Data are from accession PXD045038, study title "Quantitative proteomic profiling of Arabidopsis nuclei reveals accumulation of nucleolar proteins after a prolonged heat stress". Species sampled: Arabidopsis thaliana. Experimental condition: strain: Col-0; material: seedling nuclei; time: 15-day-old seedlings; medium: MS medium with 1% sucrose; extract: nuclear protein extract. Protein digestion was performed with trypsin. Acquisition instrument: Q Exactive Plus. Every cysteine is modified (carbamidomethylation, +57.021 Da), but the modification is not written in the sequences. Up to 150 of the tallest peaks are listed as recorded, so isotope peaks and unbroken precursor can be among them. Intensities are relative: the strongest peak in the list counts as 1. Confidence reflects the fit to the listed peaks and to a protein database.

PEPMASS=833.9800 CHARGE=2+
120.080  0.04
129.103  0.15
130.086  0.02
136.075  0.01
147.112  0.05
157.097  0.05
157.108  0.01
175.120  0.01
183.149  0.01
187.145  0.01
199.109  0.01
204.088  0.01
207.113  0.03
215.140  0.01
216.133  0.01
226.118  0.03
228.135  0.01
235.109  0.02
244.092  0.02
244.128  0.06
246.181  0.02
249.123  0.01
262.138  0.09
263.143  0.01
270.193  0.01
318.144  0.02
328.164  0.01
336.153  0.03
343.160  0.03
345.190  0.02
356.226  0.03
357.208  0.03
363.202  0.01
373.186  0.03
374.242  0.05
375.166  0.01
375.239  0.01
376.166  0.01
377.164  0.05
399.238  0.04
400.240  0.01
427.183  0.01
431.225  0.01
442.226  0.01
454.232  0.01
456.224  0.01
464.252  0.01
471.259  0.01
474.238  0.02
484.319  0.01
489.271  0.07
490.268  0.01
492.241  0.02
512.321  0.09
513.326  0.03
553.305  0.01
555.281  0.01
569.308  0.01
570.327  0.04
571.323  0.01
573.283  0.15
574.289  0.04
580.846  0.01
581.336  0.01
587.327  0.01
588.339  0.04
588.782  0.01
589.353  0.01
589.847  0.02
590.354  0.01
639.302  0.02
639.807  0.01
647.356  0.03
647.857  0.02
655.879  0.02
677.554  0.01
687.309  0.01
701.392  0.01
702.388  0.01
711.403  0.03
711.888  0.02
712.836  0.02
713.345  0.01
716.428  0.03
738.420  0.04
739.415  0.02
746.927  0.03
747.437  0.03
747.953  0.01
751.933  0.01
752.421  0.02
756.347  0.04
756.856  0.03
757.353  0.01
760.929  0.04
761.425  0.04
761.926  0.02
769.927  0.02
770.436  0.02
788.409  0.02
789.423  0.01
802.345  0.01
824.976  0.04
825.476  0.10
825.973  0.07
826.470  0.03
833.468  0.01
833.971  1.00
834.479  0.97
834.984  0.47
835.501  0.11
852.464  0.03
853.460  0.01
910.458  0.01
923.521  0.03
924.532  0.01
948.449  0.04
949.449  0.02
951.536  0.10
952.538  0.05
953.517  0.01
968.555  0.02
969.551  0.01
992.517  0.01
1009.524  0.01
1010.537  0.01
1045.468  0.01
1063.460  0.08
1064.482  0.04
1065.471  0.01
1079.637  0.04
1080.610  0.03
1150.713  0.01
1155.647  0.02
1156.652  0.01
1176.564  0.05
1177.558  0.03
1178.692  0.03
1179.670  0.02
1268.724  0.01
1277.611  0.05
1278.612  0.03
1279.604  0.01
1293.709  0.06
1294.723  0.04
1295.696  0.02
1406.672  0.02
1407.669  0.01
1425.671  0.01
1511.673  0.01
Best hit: RIELPENVKVDQVK
Assignment confidence: 0.99
Formula: C73H127N21O23
Monoisotopic mass: 1665.9414 Da
Precursor error: +2.4 ppm
Order not shown by the fragments: R1-I2, P5-E6
Fragment assignments: 129.103 y1-H2O | 951.536 b8 | 825.476 parent-NH3^2+ | 512.321 b4 | 489.271 y4 | 825.973 parent-NH3^2+ 13C | 1293.709 b11 | 374.242 y3 | 147.112 y1 | 952.538 b8 13C | 588.339 y5 | 738.420 b6 | 399.238 b3 | 824.976 parent-H2O^2+ | 760.929 b13^2+ | 1079.637 b9 | 1294.723 b11 13C | 570.327 y5-H2O | 761.425 b13^2+ 13C | 746.927 y13-H2O^2+ | 357.208 y3-NH3 | 1178.692 b10 | 852.464 b7 | 826.470 parent-NH3^2+ 13C2 | 716.428 y6 | 513.326 b4 13C | 711.403 b12^2+ | 647.356 b11^2+ | 246.181 y2 | 130.086 y1-NH3 | 589.847 b10^2+ | 752.421 b13-NH3^2+ | 1155.647 y10 | 761.926 b13^2+ 13C2 | 647.857 b11^2+ 13C | 454.232 internal LPEN | 590.354 b10^2+ 13C | 853.460 b7 13C | 580.846 b10-H2O^2+ | 751.933 b13-H2O^2+ | 471.259 y4-H2O | 569.308 y10-H2O^2+ | 1156.652 y10 13C | 270.193 b2 | 1268.724 y11 | 571.323 y5-NH3 | 400.240 b3 13C | 581.336 b10-NH3^2+